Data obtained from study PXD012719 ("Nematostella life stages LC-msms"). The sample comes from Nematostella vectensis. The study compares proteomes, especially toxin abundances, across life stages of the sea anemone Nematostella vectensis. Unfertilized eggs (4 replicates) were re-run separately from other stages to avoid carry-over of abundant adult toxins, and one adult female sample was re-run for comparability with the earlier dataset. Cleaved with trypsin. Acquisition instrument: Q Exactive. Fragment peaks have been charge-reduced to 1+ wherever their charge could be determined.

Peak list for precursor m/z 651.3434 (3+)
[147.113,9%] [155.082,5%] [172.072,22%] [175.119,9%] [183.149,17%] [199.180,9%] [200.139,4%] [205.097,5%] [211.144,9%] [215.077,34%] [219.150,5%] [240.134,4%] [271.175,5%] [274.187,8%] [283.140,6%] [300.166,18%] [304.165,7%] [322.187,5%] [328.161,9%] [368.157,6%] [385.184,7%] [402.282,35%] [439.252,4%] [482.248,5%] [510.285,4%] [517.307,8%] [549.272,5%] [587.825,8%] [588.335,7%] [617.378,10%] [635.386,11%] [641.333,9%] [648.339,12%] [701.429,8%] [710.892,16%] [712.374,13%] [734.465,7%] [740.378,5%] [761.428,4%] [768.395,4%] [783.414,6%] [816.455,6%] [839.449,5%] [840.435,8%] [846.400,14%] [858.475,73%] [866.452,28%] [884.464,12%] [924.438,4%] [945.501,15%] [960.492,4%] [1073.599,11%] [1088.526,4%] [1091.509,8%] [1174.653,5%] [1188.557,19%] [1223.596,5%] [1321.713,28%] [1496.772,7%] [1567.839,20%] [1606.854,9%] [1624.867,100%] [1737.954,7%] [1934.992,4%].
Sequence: [Carbamyl]-GNIGFVFTKEDLADVRK
Posterior probability: 0.85
Could also be: -
Modified residues: carbamylation on the N-terminus; Molecular formula: C87H138N24O27; Intensity explained: 48%; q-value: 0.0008; Protein: 60S acidic ribosomal protein P0 (NEMVEDRAFT_v1g237425, A7SQ36); Organism: Nematostella vectensis; Neutral mass: 1951.008 Da; Residues whose order the peaks leave open: G1-N2, L12-A13, V15-R16
Annotated peaks: 1624.867: y14, 402.282: y3, 215.077: b2, 1321.713: y11, 1567.839: y13, 300.166: a3, 710.892: y12++, 945.501: y8, 1073.599: y9, 328.161: b3, 1606.854: y14-H2O, 147.113: y1, 587.825: y10++, 517.307: y4, 701.429: y6, 1737.954: y15, 385.184: b4, 304.165: internal-GFV, 816.455: y7, 368.157: b4-NH3, 205.097: internal-GF, 1174.653: y10